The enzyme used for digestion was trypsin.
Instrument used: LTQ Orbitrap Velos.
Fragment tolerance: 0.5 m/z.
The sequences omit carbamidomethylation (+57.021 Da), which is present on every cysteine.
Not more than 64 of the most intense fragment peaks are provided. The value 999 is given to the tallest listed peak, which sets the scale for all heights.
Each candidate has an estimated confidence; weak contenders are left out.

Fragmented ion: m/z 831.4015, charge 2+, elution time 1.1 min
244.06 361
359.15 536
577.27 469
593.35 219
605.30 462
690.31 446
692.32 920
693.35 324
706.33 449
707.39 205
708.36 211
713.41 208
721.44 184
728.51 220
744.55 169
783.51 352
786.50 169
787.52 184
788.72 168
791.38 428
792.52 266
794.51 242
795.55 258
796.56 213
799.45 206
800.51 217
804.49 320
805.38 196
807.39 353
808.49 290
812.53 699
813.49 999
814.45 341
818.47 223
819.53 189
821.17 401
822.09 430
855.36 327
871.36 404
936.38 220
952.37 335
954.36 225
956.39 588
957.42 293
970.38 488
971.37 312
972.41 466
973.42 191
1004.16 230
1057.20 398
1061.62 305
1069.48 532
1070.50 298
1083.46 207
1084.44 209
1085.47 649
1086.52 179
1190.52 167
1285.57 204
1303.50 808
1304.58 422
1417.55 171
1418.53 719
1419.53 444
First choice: not identified